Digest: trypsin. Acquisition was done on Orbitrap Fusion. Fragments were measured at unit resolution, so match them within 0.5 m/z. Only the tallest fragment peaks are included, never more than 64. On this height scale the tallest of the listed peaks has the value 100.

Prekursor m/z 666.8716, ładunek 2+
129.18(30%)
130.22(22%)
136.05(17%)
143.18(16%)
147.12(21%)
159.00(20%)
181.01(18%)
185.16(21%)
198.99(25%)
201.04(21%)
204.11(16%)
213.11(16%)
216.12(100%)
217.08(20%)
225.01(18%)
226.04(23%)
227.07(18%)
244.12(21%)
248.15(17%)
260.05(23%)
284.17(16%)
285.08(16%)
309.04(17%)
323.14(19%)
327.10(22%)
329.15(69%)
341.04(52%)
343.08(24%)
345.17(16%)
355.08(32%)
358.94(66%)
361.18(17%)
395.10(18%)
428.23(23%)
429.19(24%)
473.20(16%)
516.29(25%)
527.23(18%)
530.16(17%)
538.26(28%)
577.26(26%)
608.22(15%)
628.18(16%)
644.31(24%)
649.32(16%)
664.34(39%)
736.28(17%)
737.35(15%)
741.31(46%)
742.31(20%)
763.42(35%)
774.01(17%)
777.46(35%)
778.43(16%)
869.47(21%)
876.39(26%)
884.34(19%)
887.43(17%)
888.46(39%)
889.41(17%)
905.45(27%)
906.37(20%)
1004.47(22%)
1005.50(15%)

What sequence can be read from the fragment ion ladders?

Precursor record: m/z 666.8716 | charge 2+ | neutral mass 1331.729 Da.

y ions, from the C-terminus, starting at water plus a proton (19.018):
y1 147.12: +128.10 = K/Q
y2 248.15: +101.03 = T
y3 361.18: +113.03 = L/I
y5 577.26: +216.08 = a gap consistent with D + T, or E + S
y6 664.34: +87.08 = S
y7 777.46: +113.12 = L/I
y8 905.45: +127.99 = K/Q
y9 1004.47: +99.02 = V
Final y -> MH+: 328.27 = unidentified residues

Start at 1.007 (a proton) and follow the b series from the N-terminus:
b2 216.12: +215.11 = a gap consistent with K/Q + S, or N + T
b3 329.15: +113.03 = L/I
b4 428.23: +99.08 = V

Partial sequence: <gap 215.11>LV(K/Q)LS<gap 216.08>LT(K/Q). L = Leu or Ile.

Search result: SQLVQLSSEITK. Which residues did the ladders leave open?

The gap of 215.11 is SQ, calculated 215.091.
The gap of 216.08 is SE, calculated 216.075.
Peptide mass: 1331.730 Da (calculated).

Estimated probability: 99%
Annotated peaks: y1+ at 147.12 | b2-NH3+ at 198.99 | b2+ at 216.12 | y2+ at 248.15 | b3+ at 329.15 | y3+ at 361.18 | b4+ at 428.23 | y4-NH3+ at 473.20 | b5-H2O+ at 538.26 | y5+ at 577.26 | y6+ at 664.34 | y7+ at 777.46 | y7+ M+1 at 778.43 | y8-H2O+ at 887.43 | y8-NH3+ at 888.46 | y8-NH3+ M+1 at 889.41 | y8+ at 905.45 | y8+ M+1 at 906.37 | y9+ at 1004.47 | y9+ M+1 at 1005.50